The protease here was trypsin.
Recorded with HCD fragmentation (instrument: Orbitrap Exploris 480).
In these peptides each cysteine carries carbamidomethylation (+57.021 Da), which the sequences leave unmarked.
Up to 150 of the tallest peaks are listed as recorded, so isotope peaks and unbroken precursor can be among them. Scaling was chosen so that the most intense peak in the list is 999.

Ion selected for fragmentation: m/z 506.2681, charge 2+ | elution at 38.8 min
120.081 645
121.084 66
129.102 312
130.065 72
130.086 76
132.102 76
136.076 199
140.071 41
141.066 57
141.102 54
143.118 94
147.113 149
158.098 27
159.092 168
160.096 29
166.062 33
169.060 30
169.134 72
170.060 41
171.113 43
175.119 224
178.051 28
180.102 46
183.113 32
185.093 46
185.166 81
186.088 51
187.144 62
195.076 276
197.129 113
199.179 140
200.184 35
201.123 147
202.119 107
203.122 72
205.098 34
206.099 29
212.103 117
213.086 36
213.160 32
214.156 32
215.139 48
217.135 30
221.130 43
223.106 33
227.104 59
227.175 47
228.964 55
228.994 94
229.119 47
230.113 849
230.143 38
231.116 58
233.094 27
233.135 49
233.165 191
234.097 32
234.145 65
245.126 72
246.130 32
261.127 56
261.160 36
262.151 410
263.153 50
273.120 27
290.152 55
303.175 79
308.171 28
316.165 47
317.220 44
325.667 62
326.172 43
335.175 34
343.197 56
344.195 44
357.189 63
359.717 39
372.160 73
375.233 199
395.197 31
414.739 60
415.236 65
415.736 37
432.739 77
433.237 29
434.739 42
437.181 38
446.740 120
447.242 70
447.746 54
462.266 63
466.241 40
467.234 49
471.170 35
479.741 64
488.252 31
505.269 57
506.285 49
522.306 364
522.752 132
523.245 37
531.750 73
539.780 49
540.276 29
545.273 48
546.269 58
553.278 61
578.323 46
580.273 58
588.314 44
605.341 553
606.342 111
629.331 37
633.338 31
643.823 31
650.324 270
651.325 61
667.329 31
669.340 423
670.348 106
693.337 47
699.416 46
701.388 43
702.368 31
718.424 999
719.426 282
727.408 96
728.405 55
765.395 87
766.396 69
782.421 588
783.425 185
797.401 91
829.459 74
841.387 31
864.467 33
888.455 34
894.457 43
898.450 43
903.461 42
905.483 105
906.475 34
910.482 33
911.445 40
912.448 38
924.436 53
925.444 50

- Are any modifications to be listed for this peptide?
  Yes, it is modified: oxidation on M4.

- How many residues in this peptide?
  The peptide has 8 residues.

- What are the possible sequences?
  TQIM[+15.9949]FLSR
Certainty: very strong, 99%
Alternative assignments: nothing close

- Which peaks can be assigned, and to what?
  {"175.119": "y1 +R", "262.151": "y2 +S", "375.233": "y3 +L", "522.306": "y4 +F", "669.340": "y5 +M[+15.9949]", "335.175": "y5²⁺", "782.421": "y6 +I", "910.482": "y7 +Q", "230.113": "b2 +TQ", "343.197": "b3 +I", "245.126": "y2-NH3", "605.341": "y5-CH4SO", "303.175": "y5-CH4SO²⁺", "718.424": "y6-CH4SO", "765.395": "y6-NH3", "446.740": "y7-H2O²⁺", "212.103": "b2-H2O", "213.086": "b2-NH3", "202.119": "a2", "120.081": "imm. F", "121.084": "imm. F 13C", "231.116": "b2 13C", "263.153": "y2 13C", "447.242": "y7-H2O²⁺ 13C", "447.746": "y7-H2O²⁺ 13C2", "606.342": "y5-CH4SO 13C", "670.348": "y5 13C", "719.426": "y6-CH4SO 13C", "766.396": "y6-NH3 13C", "783.425": "y6 13C"}